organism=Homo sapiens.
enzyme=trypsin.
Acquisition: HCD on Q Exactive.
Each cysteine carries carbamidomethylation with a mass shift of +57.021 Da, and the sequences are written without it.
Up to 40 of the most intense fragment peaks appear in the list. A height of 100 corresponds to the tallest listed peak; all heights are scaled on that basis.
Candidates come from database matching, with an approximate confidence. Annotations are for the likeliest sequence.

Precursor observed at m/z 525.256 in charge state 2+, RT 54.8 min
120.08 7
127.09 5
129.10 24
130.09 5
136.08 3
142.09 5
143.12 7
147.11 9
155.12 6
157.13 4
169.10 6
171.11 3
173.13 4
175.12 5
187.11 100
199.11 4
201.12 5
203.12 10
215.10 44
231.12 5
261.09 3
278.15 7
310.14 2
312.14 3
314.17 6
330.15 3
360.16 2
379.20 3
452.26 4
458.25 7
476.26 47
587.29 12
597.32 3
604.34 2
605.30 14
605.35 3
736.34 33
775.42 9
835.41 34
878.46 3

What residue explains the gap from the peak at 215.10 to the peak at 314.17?
The residue mass of valine (V) is 99.07, which matches the gap of 99.07.

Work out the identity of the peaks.
187.11 → a2
476.26 → y4
215.10 → b2
835.41 → y7
736.34 → y6
129.10 → y1-H2O
605.30 → y5
587.29 → y5-H2O
203.12 → internal-VM-CO
147.11 → y1
458.25 → y4-H2O
278.15 → y2
314.17 → b3
231.12 → internal-VM
130.09 → y1-NH3
199.11 → internal-PT
379.20 → y3
261.09 → internal-ME
312.14 → internal-PTM-H2O
171.11 → internal-PT-CO
330.15 → internal-PTM
360.16 → y6-NH3^2+

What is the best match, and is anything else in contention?
1. DVVMEPTMK [confident, 99%]

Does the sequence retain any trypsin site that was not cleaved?
It has none.